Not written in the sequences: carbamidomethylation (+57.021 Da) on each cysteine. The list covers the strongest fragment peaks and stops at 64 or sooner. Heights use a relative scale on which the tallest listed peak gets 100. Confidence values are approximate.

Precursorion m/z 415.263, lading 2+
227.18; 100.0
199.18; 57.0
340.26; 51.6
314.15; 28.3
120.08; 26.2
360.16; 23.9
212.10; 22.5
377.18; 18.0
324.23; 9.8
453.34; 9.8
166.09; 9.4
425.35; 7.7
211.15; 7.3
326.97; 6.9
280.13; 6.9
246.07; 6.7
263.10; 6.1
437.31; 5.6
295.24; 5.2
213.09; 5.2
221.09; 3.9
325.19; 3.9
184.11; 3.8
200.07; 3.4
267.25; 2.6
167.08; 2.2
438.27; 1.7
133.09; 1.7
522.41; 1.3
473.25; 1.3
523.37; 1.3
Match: LLLIPNF
ID confidence: 98%
Modifications: none; Bond coverage: 5 of 6; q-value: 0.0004; Organism: Oryctolagus cuniculus; Precursor neutral mass: 828.511 Da
Matched peaks:
ion	m/z
imm. F	120.08
y(1)	166.09
int(PN-CO)	184.11
a(2)	199.18
int(IP)	211.15
int(PN)	212.10
b(2)	227.18
y(2)-NH3	263.10
y(2)	280.13
int(LIP)	324.23
int(IPN)	325.19
b(3)	340.26
y(3)-NH3	360.16
y(3)	377.18
a(4)	425.35
int(LLIP)	437.31
b(4)	453.34

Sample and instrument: Organism of origin: Oryctolagus cuniculus. Sample conditions: strain: paternal line R; material: seminal plasma; extract: 1D SDS-PAGE gel slices, in-gel trypsin digest. The peptides come from proteins digested with trypsin. The measurements were made on TripleTOF 5600.